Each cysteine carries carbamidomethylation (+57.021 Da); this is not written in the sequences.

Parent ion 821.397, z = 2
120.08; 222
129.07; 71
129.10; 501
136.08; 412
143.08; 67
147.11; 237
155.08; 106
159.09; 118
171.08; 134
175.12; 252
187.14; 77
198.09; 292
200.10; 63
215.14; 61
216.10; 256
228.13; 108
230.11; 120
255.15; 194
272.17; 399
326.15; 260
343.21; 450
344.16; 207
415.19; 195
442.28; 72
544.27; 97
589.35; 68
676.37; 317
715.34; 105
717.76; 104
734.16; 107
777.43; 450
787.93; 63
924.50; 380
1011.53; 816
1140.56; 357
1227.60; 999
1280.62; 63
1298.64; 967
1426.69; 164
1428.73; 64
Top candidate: NTQASESFTSFVAPR
Assignment confidence: confident
Modified residues: none | Theoretical neutral mass: 1640.7794 Da | Matched intensity: 76% | Bonds covered: 13 of 14 | Residues whose order the peaks leave open: N1-T2
Assigned peaks: 175.12 [y1] | 272.17 [y2] | 343.21 [y3] | 442.28 [y4] | 589.35 [y5] | 676.37 [y6] | 777.43 [y7] | 924.50 [y8] | 1011.53 [y9] | 1140.56 [y10] | 1227.60 [y11] | 1298.64 [y12] | 1426.69 [y13] | 216.10 [b2] | 344.16 [b3] | 415.19 [b4] | 255.15 [y2-NH3] | 1280.62 [y12-H2O] | 198.09 [b2-H2O] | 326.15 [b3-H2O] | 200.10 [QA internal] | 230.11 [TQ internal] | 120.08 [Imm-F]

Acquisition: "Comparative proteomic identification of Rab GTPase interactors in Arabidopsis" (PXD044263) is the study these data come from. Biological source: Arabidopsis thaliana. Sample details: strain: Col-0; material: roots; treatment: naphthyl acetic acid; dose: 5 µM; time: 3 days after treatment (17 days growth); medium: 0.3x Murashige and Skoog, 1% sucrose, liquid; extract: anti-GFP co-immunoprecipitation of crosslinked microsomes. Proteins were cut into peptides with trypsin. Measurements were performed with Q Exactive as the instrument.